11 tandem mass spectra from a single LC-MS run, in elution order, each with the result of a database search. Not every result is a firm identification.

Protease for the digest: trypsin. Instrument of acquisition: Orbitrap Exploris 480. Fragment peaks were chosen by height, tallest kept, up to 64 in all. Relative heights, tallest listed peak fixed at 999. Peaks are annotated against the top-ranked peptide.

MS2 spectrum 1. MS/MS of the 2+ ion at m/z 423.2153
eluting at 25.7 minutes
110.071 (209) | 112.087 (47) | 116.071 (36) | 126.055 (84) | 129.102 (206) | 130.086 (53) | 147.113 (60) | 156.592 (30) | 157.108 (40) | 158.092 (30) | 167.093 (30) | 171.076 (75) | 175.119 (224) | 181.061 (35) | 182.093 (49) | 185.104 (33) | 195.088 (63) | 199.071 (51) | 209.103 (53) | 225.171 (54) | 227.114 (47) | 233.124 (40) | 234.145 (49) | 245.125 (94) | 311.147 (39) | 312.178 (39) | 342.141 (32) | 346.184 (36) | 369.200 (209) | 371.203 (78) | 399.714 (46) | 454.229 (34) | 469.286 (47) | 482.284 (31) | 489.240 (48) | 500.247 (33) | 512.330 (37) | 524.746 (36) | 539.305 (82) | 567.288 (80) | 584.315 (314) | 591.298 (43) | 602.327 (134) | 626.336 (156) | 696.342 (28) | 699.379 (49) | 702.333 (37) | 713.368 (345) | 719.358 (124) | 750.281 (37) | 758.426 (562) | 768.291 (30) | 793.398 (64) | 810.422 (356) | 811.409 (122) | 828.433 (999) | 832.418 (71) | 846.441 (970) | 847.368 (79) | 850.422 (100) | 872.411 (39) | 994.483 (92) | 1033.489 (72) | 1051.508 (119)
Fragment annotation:
* 175.12 = y1
* 346.18 = y3
* 500.25 = b4
* 157.11 = y1-H2O
* 158.09 = y1-NH3
* 112.09 = imm R-NH3
Likeliest peptide: RLDDNGR
Confidence: 0.70

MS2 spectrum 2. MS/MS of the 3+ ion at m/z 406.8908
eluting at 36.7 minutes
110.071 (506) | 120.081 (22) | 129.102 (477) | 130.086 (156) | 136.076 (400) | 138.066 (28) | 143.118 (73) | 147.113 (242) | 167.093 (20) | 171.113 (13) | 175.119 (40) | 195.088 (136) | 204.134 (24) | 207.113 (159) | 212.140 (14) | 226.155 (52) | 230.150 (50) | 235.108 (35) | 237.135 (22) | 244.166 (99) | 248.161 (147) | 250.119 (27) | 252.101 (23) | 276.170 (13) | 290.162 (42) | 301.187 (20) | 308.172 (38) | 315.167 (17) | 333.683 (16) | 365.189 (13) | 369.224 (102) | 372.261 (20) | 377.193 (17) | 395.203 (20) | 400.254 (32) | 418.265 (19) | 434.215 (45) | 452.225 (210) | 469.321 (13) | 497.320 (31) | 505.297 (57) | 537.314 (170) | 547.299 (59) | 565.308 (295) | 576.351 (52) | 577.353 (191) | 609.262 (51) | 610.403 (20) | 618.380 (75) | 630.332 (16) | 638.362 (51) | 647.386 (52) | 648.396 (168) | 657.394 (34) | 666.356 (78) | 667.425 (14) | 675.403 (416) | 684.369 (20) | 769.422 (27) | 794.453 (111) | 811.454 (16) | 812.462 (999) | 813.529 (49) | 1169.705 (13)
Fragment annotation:
* 175.12 = y1
* 369.22 = y3
* 497.32 = y4
* 610.40 = y5
* 237.14 = b2
* 365.19 = b3
* 609.26 = b5
* 110.07 = imm H
Likeliest peptide: HVQEDIKPPR
Confidence: 0.90
Probably mixed in: HGLSGLTK, 2+, precursor 406.73. Ions: y1 147.11, b2 195.09, y2 248.16, b3 308.17, b4 395.20, y4 418.27, b5 452.23, y5 505.30, b6 565.31, y6 618.38, b7 666.36, y7 675.40

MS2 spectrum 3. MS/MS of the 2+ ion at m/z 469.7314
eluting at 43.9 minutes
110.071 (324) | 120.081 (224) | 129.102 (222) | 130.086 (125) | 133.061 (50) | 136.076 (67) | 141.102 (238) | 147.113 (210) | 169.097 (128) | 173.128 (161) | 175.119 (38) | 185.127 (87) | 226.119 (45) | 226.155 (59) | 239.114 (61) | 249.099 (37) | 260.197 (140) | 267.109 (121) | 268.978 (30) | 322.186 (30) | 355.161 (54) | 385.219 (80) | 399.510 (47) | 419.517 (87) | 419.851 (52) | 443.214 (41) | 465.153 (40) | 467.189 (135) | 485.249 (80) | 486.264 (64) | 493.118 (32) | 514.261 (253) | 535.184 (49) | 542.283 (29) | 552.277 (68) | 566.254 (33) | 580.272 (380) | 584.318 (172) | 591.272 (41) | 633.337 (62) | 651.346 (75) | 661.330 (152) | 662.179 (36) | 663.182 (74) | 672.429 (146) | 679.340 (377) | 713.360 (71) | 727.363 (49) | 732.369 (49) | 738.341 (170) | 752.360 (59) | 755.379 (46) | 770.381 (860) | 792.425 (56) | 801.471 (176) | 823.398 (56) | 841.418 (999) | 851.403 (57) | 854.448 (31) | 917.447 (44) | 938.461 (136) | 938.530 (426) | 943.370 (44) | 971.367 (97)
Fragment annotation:
* 147.11 = y1
* 239.11 = y4²⁺
* 738.34 = y6
* 591.27 = b5
* 129.10 = y1-H2O
* 130.09 = y1-NH3
* 173.13 = a2
* 938.46 = p
* 120.08 = imm F
Likeliest peptide: SIFNENSK
Confidence: 0.90
Probably mixed in: HEAELVLK, 2+, precursor 469.77. Ions: y2 260.20, b2 267.11, b4 467.19, b5 580.27, y6 672.43, b6 679.34, b7 792.43, y7 801.47

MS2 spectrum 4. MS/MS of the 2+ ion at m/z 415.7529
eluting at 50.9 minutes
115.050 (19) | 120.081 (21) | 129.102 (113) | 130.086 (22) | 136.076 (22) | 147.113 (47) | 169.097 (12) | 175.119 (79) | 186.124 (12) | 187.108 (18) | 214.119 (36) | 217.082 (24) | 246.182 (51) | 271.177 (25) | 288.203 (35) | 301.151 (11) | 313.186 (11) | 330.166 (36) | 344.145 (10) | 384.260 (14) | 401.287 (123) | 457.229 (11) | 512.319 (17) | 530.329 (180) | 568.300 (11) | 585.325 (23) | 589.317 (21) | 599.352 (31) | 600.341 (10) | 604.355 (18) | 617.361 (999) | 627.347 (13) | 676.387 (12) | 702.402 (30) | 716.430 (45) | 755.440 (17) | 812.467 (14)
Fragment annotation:
* 147.11 = y1
* 246.18 = y2
* 589.32 = y5
* 702.40 = y6
* 585.33 = b5
* 129.10 = y1-H2O
* 130.09 = y1-NH3
* 568.30 = b5-NH3
Likeliest peptide: KIDDIVK
Confidence: 0.80
Not ruled out: KLDDIVK, probability 0.10
These differ only by I and L, which have the same mass.

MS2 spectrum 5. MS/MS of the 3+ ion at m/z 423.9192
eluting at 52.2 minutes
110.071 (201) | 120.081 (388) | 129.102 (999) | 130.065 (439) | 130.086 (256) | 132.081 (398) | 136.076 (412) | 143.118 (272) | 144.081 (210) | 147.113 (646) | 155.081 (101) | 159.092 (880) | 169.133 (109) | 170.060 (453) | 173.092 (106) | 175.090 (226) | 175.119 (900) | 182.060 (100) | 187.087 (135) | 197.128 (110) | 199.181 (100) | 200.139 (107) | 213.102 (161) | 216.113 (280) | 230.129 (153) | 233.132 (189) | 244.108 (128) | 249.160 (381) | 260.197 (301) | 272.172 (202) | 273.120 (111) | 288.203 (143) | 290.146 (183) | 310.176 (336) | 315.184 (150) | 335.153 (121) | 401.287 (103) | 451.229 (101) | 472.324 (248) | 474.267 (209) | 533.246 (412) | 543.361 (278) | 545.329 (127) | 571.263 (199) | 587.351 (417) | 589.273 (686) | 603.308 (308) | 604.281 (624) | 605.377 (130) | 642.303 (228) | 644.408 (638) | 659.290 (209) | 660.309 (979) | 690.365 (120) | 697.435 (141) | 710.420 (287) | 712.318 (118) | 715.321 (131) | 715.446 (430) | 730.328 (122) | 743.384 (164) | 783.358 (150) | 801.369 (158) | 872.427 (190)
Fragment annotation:
* 147.11 = y1
* 260.20 = y2
* 690.37 = y6
* 129.10 = y1-H2O
* 130.09 = y1-NH3
Likeliest peptide: KLPIQSDVEIK
Confidence: 0.90

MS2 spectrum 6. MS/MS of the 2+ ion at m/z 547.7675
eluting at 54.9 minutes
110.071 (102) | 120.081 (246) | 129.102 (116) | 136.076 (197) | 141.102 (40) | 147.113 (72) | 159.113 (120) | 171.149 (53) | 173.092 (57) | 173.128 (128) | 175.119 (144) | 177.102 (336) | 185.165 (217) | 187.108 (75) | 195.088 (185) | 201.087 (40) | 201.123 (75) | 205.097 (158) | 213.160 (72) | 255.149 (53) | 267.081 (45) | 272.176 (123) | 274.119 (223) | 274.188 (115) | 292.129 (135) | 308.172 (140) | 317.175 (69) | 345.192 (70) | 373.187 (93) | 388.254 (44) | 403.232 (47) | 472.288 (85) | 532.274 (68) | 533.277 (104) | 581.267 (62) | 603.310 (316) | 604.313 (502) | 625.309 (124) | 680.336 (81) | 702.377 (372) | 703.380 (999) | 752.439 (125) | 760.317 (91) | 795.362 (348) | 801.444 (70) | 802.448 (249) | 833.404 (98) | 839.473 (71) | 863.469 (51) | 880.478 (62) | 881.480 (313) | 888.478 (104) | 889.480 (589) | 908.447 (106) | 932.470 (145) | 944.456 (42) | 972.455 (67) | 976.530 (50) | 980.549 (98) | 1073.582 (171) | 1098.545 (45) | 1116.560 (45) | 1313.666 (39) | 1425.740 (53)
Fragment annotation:
* 175.12 = y1
* 581.27 = y4
* 680.34 = y5
* 795.36 = y6
* 908.45 = y7
* 272.18 = a2
* 136.08 = imm Y
Likeliest peptide: WIDVYENR
Confidence: 0.90

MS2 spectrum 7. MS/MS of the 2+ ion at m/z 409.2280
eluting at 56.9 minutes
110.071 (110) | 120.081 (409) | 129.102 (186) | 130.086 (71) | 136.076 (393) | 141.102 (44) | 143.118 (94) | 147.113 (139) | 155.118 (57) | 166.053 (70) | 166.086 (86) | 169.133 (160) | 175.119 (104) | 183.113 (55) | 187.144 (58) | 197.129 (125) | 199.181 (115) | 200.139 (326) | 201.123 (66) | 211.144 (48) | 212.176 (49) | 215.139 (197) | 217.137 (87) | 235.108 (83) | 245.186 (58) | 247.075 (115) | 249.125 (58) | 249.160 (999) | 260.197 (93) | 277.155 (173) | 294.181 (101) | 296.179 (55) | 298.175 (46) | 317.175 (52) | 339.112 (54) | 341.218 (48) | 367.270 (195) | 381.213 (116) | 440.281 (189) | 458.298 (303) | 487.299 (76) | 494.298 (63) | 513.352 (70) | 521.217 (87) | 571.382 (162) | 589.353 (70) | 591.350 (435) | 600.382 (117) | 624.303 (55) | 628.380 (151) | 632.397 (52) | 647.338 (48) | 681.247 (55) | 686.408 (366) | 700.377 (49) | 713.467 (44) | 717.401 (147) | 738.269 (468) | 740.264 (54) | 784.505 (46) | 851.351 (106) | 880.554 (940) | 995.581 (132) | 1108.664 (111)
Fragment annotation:
* 147.11 = y1
* 260.20 = y2
* 458.30 = y4
* 571.38 = y5
* 686.41 = y6
* 247.08 = b2
* 129.10 = y1-H2O
* 130.09 = y1-NH3
Likeliest peptide: MDLPTLK
Confidence: 0.90

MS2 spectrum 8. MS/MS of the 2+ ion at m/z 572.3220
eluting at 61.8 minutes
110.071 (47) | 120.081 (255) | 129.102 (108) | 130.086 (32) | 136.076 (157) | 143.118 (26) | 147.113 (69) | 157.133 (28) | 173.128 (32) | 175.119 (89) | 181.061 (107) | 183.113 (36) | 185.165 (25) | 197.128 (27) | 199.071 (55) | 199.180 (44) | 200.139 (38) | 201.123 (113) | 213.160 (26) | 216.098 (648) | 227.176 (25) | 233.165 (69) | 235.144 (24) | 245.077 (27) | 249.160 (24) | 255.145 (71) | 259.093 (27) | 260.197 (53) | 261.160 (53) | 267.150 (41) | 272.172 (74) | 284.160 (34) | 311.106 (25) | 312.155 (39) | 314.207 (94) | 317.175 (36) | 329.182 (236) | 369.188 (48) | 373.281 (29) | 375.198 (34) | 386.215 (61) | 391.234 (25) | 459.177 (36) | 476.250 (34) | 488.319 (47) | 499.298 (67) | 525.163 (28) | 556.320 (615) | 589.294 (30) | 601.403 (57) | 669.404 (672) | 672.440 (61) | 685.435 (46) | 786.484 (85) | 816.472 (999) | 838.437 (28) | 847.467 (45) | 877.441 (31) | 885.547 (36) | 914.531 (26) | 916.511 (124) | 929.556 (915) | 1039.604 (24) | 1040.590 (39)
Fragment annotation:
* 175.12 = y1
* 488.32 = y4
* 601.40 = y5
* 672.44 = y6
* 916.51 = y8
* 838.44 = b8-H2O
* 200.14 = a2
Likeliest peptide: QVDEALSILR
Confidence: 0.90

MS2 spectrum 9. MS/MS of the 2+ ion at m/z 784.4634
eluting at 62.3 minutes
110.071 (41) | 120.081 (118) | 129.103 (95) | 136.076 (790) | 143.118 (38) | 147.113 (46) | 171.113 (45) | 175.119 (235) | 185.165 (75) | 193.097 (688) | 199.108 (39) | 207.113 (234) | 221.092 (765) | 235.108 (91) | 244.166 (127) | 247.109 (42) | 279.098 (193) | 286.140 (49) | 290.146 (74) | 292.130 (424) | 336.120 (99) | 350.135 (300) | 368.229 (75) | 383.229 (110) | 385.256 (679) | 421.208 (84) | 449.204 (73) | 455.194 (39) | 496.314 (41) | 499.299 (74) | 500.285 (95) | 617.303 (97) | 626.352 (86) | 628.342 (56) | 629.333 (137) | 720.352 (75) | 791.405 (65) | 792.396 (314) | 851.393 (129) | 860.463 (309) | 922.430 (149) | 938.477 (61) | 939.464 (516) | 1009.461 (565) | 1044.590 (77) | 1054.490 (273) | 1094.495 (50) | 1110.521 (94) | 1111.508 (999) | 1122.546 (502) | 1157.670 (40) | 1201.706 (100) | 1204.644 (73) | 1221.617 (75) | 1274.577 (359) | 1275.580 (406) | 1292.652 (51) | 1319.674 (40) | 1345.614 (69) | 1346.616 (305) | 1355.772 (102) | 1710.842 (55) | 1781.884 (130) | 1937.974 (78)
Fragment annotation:
* 147.11 = y1
* 244.17 = y2
* 626.35 = y6
* 860.46 = y8
* 1044.59 = y10
* 1157.67 = y11
* 1355.77 = y13
* 129.10 = y1-H2O
* 185.17 = a2
* 110.07 = imm H
Likeliest peptide: IVPTIAIPHPLGDPK
Confidence: 0.90

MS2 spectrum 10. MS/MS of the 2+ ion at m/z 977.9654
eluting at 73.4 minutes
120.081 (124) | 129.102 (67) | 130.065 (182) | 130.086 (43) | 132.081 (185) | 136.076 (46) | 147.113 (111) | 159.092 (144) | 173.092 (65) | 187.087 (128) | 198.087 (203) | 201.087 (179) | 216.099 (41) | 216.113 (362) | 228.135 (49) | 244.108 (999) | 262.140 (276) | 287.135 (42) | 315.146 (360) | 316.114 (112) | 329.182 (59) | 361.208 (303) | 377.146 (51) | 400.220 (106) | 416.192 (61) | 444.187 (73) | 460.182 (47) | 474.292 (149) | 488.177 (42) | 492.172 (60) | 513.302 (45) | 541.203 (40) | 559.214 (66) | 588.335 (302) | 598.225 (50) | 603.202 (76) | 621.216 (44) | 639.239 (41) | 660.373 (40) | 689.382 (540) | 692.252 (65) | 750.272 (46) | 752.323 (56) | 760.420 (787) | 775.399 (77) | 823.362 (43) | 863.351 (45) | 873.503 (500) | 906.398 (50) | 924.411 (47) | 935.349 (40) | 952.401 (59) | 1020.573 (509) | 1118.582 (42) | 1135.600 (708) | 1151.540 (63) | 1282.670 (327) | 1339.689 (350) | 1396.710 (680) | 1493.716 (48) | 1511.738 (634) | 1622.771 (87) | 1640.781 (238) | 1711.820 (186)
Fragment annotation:
* 147.11 = y1
* 262.14 = y2
* 361.21 = y3
* 474.29 = y4
* 588.34 = y5
* 689.38 = y6
* 760.42 = y7
* 873.50 = y8
* 1020.57 = y9
* 1135.60 = y10
* 1282.67 = y11
* 1339.69 = y12
* 1396.71 = y13
* 1511.74 = y14
* 1640.78 = y15
* 1711.82 = y16
* 244.11 = b2
* 315.15 = b3
* 444.19 = b4
* 559.21 = b5
* 935.35 = b9
* 129.10 = y1-H2O
* 130.09 = y1-NH3
* 1118.58 = y10-NH3
* 1493.72 = y14-H2O
* 1622.77 = y15-H2O
* 541.20 = b5-H2O
* 598.23 = b6-H2O
* 216.11 = a2
* 416.19 = a4
* 173.09 = int(AT)
* 198.09 = int(TN-H2O)
* 201.09 = int(AE)
* 216.10 = int(TN)
* 228.14 = int(NI)
* 287.14 = int(ATN)
* 316.11 = int(AED)
* 329.18 = int(TNI)
* 377.15 = int(DGGF)
* 400.22 = int(LATN)
* 120.08 = imm F
* 159.09 = imm W
Likeliest peptide: GWAEDGGFDFLATNIVDK
Confidence: 0.99

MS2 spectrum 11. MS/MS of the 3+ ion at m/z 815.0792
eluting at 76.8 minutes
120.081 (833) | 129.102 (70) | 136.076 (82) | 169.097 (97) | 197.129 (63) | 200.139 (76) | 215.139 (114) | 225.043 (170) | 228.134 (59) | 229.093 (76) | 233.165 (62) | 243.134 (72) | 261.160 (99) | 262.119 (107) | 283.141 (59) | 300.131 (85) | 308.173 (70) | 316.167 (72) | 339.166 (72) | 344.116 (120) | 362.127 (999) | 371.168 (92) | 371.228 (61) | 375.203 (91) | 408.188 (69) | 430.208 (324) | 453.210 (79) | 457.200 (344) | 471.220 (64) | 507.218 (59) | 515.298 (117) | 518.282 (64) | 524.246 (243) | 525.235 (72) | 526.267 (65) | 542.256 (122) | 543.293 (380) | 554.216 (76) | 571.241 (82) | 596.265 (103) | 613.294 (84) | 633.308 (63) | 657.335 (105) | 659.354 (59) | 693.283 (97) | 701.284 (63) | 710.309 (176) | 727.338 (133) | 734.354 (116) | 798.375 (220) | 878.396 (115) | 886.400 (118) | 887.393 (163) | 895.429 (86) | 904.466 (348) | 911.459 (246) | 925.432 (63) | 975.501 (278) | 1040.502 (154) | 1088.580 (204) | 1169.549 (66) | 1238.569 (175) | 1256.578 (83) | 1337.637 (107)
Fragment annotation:
* 518.28 = y4
* 633.31 = y5
* 734.35 = y6
* 904.47 = y8
* 975.50 = y9
* 1088.58 = y10
* 308.17 = b3
* 798.38 = b7
* 911.46 = b8
* 1040.50 = b9
* 1169.55 = b10
* 1256.58 = b11
* 129.10 = y1-H2O
* 371.23 = y3-H2O
* 1238.57 = b11-H2O
* 1337.64 = b12-H2O
* 120.08 = imm F
Likeliest peptide: GHLVFEDIEESVLAGLTDEELK
Confidence: 0.99